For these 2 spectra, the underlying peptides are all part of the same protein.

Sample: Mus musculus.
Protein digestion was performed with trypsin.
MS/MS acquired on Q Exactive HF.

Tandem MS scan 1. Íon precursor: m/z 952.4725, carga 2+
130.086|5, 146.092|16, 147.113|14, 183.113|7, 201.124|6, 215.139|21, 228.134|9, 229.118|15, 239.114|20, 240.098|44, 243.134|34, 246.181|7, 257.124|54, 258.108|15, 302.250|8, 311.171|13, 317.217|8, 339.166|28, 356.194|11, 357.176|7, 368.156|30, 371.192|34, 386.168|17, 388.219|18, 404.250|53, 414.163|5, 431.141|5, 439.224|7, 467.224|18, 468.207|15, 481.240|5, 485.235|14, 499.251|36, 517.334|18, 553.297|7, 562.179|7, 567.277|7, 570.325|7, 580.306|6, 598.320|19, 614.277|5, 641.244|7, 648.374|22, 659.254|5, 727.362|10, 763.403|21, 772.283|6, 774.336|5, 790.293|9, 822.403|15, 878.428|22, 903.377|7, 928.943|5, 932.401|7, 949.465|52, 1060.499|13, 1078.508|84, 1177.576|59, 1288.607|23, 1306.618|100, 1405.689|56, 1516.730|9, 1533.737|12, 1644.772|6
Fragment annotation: [(147.113, "y1"), (246.181, "y2"), (317.217, "y3"), (404.250, "y4"), (517.334, "y5"), (648.374, "y6"), (763.403, "y7"), (878.428, "y8"), (949.465, "y9"), (1078.508, "y10"), (1177.576, "y11"), (1306.618, "y12"), (1405.689, "y13"), (1533.737, "y14"), (243.134, "b2"), (371.192, "b3"), (499.251, "b4"), (598.320, "b5"), (727.362, "b6"), (130.086, "y1-NH3"), (1060.499, "y10-H2O"), (1288.607, "y12-H2O"), (1516.730, "y14-NH3"), (1644.772, "y15-NH3"), (822.403, "y15-H2O²⁺"), (481.240, "b4-H2O"), (580.306, "b5-H2O"), (215.139, "a2"), (570.325, "a5"), (183.113, "internal IS-H2O"), (201.124, "internal IS"), (228.134, "internal QV"), (229.118, "internal VE"), (240.098, "internal EQ-H2O"), (257.124, "internal QQ"), (258.108, "internal EQ"), (339.166, "internal QVE-H2O"), (356.194, "internal QQV"), (357.176, "internal QVE"), (368.156, "internal EQQ-H2O"), (386.168, "internal EQQ"), (431.141, "internal EADD"), (485.235, "internal EQQV")]
Proposed peptide: IEQQVEVEADDMISAVK, very high

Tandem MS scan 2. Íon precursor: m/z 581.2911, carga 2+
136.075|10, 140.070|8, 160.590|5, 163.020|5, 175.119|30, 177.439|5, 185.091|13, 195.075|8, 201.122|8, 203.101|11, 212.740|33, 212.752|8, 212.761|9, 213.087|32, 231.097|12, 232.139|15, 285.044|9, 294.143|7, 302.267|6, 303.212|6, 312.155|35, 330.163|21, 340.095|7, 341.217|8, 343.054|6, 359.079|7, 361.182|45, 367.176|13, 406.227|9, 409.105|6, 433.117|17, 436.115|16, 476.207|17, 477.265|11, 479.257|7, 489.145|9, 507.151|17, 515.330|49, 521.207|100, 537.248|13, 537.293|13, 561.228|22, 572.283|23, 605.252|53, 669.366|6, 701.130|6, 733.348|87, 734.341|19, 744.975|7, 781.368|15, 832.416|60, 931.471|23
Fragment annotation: [(175.119, "y1"), (232.139, "y2"), (361.182, "y3"), (476.207, "y4"), (605.252, "y5"), (733.348, "y6"), (367.176, "y6²⁺"), (832.416, "y7"), (931.471, "y8"), (231.097, "b2"), (330.163, "b3"), (213.087, "b2-H2O"), (312.155, "b3-H2O"), (203.101, "a2"), (572.283, "prec-H2O²⁺"), (201.122, "internal TV")]
Proposed peptide: ETVVKEDEGR, very high

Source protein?
Tyrosine-protein kinase BAZ1B (Baz1b, Q9Z277).

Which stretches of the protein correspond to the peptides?
ETVVKEDEGR (177-186), IEQQVEVEADDMISAVK (828-844).

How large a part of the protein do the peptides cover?
27 of 1479 residues; coverage 2%.